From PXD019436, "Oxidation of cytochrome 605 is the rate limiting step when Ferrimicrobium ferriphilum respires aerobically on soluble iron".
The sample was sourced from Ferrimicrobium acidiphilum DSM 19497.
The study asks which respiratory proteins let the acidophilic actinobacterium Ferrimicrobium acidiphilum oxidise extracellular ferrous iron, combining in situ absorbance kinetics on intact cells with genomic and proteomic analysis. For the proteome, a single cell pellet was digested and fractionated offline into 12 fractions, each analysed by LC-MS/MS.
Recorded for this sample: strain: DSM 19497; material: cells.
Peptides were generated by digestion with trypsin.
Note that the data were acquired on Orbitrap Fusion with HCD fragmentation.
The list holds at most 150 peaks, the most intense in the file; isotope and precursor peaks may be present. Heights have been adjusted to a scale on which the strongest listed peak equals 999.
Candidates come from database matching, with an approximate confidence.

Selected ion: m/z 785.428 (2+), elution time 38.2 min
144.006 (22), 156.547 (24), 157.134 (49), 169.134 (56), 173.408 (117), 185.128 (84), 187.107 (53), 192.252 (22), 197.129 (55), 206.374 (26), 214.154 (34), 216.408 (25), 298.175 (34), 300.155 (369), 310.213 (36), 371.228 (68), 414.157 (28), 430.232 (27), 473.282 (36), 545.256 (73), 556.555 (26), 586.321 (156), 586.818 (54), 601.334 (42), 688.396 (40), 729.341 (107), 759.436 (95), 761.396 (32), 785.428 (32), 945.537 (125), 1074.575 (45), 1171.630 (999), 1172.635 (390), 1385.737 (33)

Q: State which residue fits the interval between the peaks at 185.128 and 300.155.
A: The observed gap, 115.027, agrees with the residue mass of aspartate (D), 115.027.

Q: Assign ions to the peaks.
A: 1171.63 y11; 1172.64 y11 13C; 300.16 b3; 586.32 y11^2; 945.54 y9; 759.44 y7; 185.13 b2; 169.13 internal-VP-CO; 197.13 internal-VP; 586.82 y11^2 13C; 187.11 internal-SV; 157.13 a2; 1074.58 y10; 688.40 y6; 1385.74 y13; 785.43 prec^2

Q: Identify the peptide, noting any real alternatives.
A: ALDVPQ[+0.9840]SVATALVER
Confidence: confident, 99%

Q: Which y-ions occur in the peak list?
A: y6, y7, y9, y10, y11 and y13.

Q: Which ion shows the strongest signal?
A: m/z 1171.630 is y11: the last 11 residues (PQSVATALVER), charge 1+.